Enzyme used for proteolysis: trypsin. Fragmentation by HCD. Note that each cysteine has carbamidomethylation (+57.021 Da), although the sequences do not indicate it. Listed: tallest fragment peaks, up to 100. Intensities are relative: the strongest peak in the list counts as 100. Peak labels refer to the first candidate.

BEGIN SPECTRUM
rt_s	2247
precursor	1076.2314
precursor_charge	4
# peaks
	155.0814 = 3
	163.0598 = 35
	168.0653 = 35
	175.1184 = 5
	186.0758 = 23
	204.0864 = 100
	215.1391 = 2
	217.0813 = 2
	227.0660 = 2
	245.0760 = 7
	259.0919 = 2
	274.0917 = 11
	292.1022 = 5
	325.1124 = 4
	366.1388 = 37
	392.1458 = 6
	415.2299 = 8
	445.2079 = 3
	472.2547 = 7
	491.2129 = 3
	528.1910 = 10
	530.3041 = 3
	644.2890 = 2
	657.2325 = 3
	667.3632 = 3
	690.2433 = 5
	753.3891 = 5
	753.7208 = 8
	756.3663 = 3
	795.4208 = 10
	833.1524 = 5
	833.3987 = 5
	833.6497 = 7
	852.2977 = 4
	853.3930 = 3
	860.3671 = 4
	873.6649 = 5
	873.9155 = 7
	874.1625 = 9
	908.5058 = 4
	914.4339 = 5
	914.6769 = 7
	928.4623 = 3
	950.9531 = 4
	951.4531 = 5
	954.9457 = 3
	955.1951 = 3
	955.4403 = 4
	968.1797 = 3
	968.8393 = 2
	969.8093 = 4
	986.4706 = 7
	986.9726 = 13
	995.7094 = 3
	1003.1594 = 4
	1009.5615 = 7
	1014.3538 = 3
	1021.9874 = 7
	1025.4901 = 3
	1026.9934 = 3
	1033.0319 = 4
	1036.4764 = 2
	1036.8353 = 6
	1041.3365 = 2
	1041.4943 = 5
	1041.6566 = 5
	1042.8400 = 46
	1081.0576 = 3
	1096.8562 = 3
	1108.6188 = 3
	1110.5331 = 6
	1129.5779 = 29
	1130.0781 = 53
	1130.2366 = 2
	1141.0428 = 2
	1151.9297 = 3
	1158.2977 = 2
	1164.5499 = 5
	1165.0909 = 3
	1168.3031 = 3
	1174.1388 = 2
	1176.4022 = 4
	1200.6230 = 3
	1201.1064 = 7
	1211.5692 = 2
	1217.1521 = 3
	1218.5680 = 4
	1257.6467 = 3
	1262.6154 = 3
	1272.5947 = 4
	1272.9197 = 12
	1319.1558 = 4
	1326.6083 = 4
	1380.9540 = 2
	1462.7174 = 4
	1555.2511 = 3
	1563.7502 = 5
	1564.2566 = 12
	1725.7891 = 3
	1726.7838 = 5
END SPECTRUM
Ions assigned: 204.0864 = HexNAc | 1042.8400 = Y1+++ | 366.1388 = HexHexNAc | 168.0653 = HexNAc-2H2O | 186.0758 = HexNAc-H2O | 1564.2566 = Y1++ isotope | 1272.9197 = Y5+++ isotope | 795.4208 = y7+ | 528.1910 = Hex2HexNAc | 874.1625 = Y3++++ 2nd isotope | 873.9155 = Y3++++ isotope | 1009.5615 = y9+ | 833.6497 = Y2++++ 2nd isotope | 245.0760 = b2+ | 392.1458 = b3+ | 1110.5331 = Y2+++ | 1563.7502 = Y1++ | 833.3987 = Y2++++ isotope | 873.6649 = Y3++++ | 1164.5499 = Y3+++ | 833.1524 = Y2++++ | 175.1184 = y1+ | 1218.5680 = Y4+++ | 908.5058 = y8+ | 1272.5947 = Y5+++ | 667.3632 = y5+ | 1257.6467 = y23-H2O++ | 1108.6188 = y10+ | 530.3041 = y4+ | 491.2129 = b4+ | 217.0813 = a2+ | 227.0660 = b2-H2O+ | 215.1391 = internal-LT
Peptide: EDFVLTAAHCWGSNINVTLGAHNIQR plus an N-glycan near 1378 Da; its composition is open
Confidence in the match: 90%